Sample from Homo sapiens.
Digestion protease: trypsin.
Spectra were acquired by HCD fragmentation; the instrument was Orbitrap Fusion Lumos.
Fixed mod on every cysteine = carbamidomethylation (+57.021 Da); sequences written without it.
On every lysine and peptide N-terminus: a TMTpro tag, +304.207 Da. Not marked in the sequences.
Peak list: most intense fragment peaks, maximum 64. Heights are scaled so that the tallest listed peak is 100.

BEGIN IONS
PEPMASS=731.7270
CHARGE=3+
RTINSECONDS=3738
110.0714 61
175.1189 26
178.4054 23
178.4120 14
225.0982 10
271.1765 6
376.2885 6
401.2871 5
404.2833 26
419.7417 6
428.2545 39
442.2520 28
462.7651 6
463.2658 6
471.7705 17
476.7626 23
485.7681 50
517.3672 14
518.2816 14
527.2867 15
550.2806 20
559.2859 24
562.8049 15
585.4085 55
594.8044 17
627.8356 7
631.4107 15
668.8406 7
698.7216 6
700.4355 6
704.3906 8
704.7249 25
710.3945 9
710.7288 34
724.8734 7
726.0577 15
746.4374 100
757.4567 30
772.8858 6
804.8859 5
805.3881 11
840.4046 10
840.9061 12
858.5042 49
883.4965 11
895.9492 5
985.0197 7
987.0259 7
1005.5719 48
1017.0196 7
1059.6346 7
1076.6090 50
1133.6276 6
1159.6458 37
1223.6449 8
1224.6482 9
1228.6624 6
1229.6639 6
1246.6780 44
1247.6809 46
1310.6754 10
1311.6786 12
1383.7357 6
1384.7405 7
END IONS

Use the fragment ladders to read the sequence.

The uncharged mass of the precursor at m/z 731.7270 (3+) is 2192.159 Da.

Reading the y ions from the C-terminus, with water plus a proton (19.018) as the start:
y1 175.1189: +156.1011 = R
y3 401.2871: +226.1682 = maybe L/I + L/I
y5 585.4085: +184.1214 = perhaps A + L/I (order unknown)
y6 700.4355: +115.0270 = D
y7 757.4567: +57.0212 = G
y8 858.5042: +101.0475 = T
y9 1005.5719: +147.0677 = F
y10 1076.6090: +71.0371 = A
y11 1223.6449: +147.0359 = M(+15.99)
y12 1310.6754: +87.0305 = S
Subtracting the last y ion from MH+: 882.49 = a stretch of undetermined residues

The b ladder begins at 1.007 (a proton) and is read from the N-terminus:
b1 404.2833: +403.2760 = V with the terminal +304.21
b2 517.3672: +113.0839 = L/I
b3 631.4107: +114.0435 = N
b4 746.4374: +115.0267 = D
b5 883.4965: +137.0591 = H

Putting the steps together: VLNDHSM(ox)AFTGD<184.1214><226.1682>R. This is not a full sequence. I and L are not distinguished.

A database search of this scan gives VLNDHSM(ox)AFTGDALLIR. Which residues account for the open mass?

AL weighs 184.121, for the gap of 184.1214.
LI weighs 226.168, for the gap of 226.1682.
Its calculated mass is 2192.158 Da, and the precursor gives 2192.159.

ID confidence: 99%
Labelled peaks: 746.4374 b4+, 110.0714 Imm-H, 585.4085 y5+, 485.7681 b6++, 1076.6090 y10+, 858.5042 y8+, 1005.5719 y9+, 1247.6809 y12-CH4SO+ M+1, 1246.6780 y12-CH4SO+, 1159.6458 y11-CH4SO+, 757.4567 y7+, 442.2520 b5++, 404.2833 b1+, 175.1189 y1+, 559.2859 b7++, 476.7626 b6-H2O++, 550.2806 b7-H2O++, 594.8044 b8++, 631.4107 b3+, 726.0577 prec-NH3+++, 517.3672 b2+, 1311.6786 y12+ M+1, 840.9061 b13++ M+1, 883.4965 b5+, 1310.6754 y12+, 840.4046 b13++, 225.0982 int(HS), 710.3945 prec-CH4SO+++, 1224.6482 y11+ M+1, 1223.6449 y11+, 1384.7405 y13-CH4SO+ M+1, 772.8858 y14-H2O++, 376.2885 a1+, 1383.7357 y13-CH4SO+, 271.1765 y2-NH3+, 700.4355 y6+, 401.2871 y3+, 804.8859 b12++